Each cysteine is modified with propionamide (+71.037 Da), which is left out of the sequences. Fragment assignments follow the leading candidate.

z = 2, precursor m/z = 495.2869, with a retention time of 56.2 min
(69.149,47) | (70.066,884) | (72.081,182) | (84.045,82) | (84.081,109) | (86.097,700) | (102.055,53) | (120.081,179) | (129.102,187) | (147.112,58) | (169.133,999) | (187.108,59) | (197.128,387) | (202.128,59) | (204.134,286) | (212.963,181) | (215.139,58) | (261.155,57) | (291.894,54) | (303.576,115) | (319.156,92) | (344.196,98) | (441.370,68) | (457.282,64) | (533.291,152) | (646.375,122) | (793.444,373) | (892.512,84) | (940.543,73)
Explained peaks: 70.066 -> imm P; 72.081 -> imm V; 84.081 -> imm K-NH3; 86.097 -> imm L/I; 120.081 -> imm F; 129.102 -> y1-H2O; 147.112 -> y1; 169.133 -> a2; 187.108 -> y2-NH3; 197.128 -> b2; 204.134 -> y2; 215.139 -> internal-LT; 319.156 -> y3; 344.196 -> b3; 457.282 -> b4; 533.291 -> y5; 646.375 -> y6; 793.444 -> y7; 892.512 -> y8
Assignment: PVFLTLDGK
Est. probability: 99%
Molecular formula: C47H76N10O13
Precursor mass error: -0.1 ppm
Explained intensity: 87%
Cleavages seen: 7 of 8
Precursor neutral mass: 988.559 Da

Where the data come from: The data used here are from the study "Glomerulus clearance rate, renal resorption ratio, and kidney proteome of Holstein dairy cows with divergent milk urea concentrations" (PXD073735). The specimen is from Bos taurus. The sample: strain: German Holstein; material: kidney cortex and medulla; medium: total mixed ration, 15% crude protein. Proteins were cut into peptides with trypsin. MS/MS acquired on Q Exactive HF.